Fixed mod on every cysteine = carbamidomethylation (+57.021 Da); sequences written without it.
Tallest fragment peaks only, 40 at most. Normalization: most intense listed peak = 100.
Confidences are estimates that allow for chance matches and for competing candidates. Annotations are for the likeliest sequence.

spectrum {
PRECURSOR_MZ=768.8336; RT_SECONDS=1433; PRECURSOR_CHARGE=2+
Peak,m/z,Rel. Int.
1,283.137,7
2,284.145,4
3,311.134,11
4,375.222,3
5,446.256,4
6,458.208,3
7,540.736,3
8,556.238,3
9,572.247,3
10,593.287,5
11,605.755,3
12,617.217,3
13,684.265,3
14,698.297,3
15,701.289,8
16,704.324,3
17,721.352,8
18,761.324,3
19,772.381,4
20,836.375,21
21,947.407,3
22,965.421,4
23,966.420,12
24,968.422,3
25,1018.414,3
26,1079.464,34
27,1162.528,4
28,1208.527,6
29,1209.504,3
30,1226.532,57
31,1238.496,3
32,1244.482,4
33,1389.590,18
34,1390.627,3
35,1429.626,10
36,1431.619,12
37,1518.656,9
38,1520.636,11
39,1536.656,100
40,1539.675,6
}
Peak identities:
y3: 375.222
y4: 446.256
y5: 593.287
y6: 721.352
y7: 836.375
y8: 965.421
y9: 1079.464
y10: 1226.532
y11: 1389.590
b2: 311.134
b3: 458.208
b4: 572.247
b5: 701.289
y6-NH3: 704.324
y7-CH4SO: 772.381
y8-H2O: 947.407
y10-CH4SO: 1162.528
y10-H2O: 1208.527
y10-NH3: 1209.504
b5-NH3: 684.265
b10-NH3: 1244.482
a2: 283.137
precursor: 1536.656
Proposed peptide: FYFNEDQM(+15.99)AVEK (99%)
Monoisotopic mass: 1535.6602 Da; Precursor error: -4.9 ppm; Bond coverage: 9 of 11; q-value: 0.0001; From protein: Transaldolase (PDIGIT_LOCUS14027, A0A9W4UTG1); Protein positions: 288-299; Protein's organism: Periconia digitata; Observed mass: 1535.653 Da

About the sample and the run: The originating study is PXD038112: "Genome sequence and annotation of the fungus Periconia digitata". The sample comes from Periconia digitata. Experimental condition: strain: Y3 (CNCM I-4278); material: mycelium. The peptides result from digestion with trypsin. Which instrument? timsTOF Pro.